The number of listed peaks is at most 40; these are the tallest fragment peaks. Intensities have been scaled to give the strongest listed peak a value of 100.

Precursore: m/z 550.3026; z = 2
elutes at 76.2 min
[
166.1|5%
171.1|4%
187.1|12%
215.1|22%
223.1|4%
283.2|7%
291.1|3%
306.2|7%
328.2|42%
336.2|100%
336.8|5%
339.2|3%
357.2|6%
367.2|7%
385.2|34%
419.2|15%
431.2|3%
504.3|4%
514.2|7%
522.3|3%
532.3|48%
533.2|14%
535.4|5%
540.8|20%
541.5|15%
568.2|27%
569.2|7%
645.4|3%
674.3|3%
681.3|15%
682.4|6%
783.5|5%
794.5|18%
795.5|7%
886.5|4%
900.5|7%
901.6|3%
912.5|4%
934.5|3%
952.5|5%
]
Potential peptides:
1) VNPGSIILSAE	almost certain, 99%
PTMs: none; Chemical formula: C48H82N12O17; Monoisotopic mass: 1098.5921 Da; Share of listed intensity explained: 41%; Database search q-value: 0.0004; Species: Escherichia coli; Measured neutral mass: 1098.591 Da; Termini: one end was not made by the enzyme; Residues whose order the peaks leave open: V1-N2, P3-S5, S9-A10
Marked peaks: {"306.2": "y3", "419.2": "y4", "532.3": "y5", "645.4": "y6", "886.5": "y9", "568.2": "b6", "681.3": "b7", "794.5": "b8", "952.5": "b10", "514.2": "y5-H2O", "934.5": "b10-H2O", "283.2": "a3", "541.5": "p-H2O++", "533.2": "y5 13C", "569.2": "b6 13C", "682.4": "b7 13C", "795.5": "b8 13C"}

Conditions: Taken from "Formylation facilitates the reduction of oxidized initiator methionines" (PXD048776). Sample: Escherichia coli. Recorded for this sample: method: C18 nanoLC, Orbitrap Fusion Lumos, positive mode, DDA CID. The digesting enzyme was trypsin. Dissociation method: CID. Fragment tolerance: 0.5 m/z.